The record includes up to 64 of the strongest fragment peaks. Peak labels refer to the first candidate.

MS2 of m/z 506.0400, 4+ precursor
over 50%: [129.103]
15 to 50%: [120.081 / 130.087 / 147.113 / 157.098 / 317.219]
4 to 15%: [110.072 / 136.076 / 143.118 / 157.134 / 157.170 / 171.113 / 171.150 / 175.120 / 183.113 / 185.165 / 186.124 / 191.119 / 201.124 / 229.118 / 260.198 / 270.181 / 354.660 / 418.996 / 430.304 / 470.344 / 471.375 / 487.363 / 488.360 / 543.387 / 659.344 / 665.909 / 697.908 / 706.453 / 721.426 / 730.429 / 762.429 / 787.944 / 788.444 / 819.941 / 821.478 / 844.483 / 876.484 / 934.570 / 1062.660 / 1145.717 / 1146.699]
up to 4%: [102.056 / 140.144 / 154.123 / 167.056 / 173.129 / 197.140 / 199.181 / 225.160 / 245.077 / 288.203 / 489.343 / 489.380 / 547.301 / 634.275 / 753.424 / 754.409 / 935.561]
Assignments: 147.113 (y1 +K) | 260.198 (y2 +L) | 317.219 (y3 +G) | 430.304 (y4 +L) | 543.387 (y5 +I) | 706.453 (y6 +Y) | 821.478 (y7 +D) | 934.570 (y8 +L) | 1062.660 (y9 +K) | 697.908 (y12 2+ +GKM(ox)) | 762.429 (y13 2+ +E) | 819.941 (y14 2+ +D) | 876.484 (y15 2+ +L) | 171.113 (b2 +IG) | 270.181 (b3 +V) | 129.103 (y1-H2O) | 130.087 (y1-NH3) | 665.909 (y12-CH4SO 2+) | 730.429 (y13-CH4SO 2+) | 753.424 (y13-H2O 2+) | 787.944 (y14-CH4SO 2+) | 844.483 (y15-CH4SO 2+) | 143.118 (a2) | 102.056 (imm(E)) | 136.076 (imm(Y)) | 788.444 (y14-CH4SO 2+ isotope)
Shortlist:
1. IGVLDEGKM(ox)KLDYILGLK, 99%
Mods: oxidation on M9 | Protein's organism: Homo sapiens | Precursor neutral mass: 2020.131 Da

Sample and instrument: Sample from Homo sapiens. Sample details: material: peripheral blood mononuclear cells; treatment: inflammatory stimulation; extract: nuclear proteins; method: Q Exactive LC-MS/MS. Protease for the digest: trypsin. Frag. method: HCD.